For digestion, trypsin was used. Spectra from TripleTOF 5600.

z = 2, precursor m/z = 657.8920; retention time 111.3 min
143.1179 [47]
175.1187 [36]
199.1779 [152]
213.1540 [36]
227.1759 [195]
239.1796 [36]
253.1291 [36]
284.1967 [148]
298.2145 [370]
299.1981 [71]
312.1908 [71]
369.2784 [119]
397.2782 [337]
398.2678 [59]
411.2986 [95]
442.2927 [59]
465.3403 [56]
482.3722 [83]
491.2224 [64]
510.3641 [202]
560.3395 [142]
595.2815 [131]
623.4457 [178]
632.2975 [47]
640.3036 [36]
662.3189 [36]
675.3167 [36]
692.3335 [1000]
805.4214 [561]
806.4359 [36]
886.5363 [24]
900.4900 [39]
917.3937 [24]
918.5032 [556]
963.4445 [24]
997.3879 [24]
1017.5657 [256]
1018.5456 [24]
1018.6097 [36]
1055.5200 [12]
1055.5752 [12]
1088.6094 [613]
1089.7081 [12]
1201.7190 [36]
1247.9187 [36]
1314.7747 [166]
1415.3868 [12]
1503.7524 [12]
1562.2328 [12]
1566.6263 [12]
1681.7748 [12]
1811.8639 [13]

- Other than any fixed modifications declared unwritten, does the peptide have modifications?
  No, nothing to report.

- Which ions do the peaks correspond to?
  y(1) (175.1187), a(2) (199.1779), b(2) (227.1759), IAV internal (284.1967), b(3) (298.2145), b(4) (397.2782), a(5) (482.3722), y(4)-NH3 (491.2224), b(5) (510.3641), y(5) (595.2815), b(6) (623.4457), y(6)-NH3 (675.3167), y(6) (692.3335), y(7) (805.4214), y(8)-H2O (900.4900), y(8) (918.5032), y(9) (1017.5657), y(10) (1088.6094), precursor (1314.7747)

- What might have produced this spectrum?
  LIAVILPSFGER
ID confidence: firm, 99%

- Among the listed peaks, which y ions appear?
  y1, y5, y6, y7, y8, y9 and y10.

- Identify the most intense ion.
  m/z 692.3335 = y(6); the last 6 residues (PSFGER), charge 1+.

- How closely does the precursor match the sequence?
  Taking 657.8926 as the calculated m/z, the error equals -1.0 ppm.

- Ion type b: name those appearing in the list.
  b2, b3, b4, b5 and b6.